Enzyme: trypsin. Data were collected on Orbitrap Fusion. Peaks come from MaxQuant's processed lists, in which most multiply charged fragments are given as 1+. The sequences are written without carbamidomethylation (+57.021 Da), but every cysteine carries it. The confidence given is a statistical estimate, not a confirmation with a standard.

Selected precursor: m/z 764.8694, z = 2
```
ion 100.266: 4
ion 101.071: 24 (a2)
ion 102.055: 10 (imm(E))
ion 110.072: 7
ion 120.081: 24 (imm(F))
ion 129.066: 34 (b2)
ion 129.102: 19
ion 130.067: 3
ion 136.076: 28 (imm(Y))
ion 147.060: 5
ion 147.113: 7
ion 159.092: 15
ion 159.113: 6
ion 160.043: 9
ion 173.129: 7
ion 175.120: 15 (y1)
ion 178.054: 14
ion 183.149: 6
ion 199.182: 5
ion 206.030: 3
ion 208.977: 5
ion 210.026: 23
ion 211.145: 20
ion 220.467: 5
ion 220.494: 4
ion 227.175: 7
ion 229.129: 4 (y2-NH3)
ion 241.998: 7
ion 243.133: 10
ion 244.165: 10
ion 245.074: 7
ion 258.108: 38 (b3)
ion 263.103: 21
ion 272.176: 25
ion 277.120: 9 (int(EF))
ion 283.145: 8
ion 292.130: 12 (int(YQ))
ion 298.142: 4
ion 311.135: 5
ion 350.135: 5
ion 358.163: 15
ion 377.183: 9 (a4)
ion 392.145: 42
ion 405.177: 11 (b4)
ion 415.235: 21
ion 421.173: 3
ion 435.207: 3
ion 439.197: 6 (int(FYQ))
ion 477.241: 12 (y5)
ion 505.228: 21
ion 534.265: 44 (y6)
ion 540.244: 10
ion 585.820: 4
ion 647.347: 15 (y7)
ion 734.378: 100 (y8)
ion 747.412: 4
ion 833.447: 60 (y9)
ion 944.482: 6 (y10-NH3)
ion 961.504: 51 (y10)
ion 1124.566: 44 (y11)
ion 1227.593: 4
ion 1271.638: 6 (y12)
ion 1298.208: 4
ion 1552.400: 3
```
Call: GAEFYQVSLGGSSAR
Match confidence: 0.99
Modified residues: none
Formula: C66H101N19O23
Theoretical neutral mass: 1527.7318 Da
Explained intensity: 58%
Bonds covered: 10 of 14